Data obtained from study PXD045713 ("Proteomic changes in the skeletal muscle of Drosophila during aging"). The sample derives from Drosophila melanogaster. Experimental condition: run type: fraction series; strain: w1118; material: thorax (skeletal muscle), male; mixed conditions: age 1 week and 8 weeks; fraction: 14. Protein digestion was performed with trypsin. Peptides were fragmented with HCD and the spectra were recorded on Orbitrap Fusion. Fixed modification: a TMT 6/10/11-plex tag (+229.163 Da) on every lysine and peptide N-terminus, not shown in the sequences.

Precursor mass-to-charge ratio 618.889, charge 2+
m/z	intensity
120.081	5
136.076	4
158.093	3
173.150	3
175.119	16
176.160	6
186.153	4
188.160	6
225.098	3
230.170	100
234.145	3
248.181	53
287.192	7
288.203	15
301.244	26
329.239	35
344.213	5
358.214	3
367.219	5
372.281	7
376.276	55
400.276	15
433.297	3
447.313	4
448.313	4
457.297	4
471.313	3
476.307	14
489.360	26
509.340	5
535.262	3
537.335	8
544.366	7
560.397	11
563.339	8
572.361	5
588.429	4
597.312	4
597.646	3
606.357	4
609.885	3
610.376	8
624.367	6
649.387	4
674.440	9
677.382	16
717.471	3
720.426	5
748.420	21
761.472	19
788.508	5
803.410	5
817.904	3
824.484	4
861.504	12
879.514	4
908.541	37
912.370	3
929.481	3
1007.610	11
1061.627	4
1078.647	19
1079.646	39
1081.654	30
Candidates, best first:
1. VFSNALK: high, 99%
Calculated mass: 1235.7644 Da
Bond coverage: 6 of 6
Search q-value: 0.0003
Source protein: Neurofibromin 1, isoform B (Nf1, Q9VBJ2)
Residues whose order the peaks leave open: none
Marked peaks: 230.170 = whole tag; 376.276 = y1; 908.541 = y6; 329.239 = b1; 301.244 = a1; 489.360 = y2; 748.420 = b5; 761.472 = y5; 677.382 = b4; 476.307 = b2; 861.504 = b6; 560.397 = y3; 674.440 = y4; 563.339 = b3; 610.376 = parent-NH3++; 120.081 = imm F; 720.426 = a5; 448.313 = a2; 649.387 = a4; 609.885 = parent-H2O++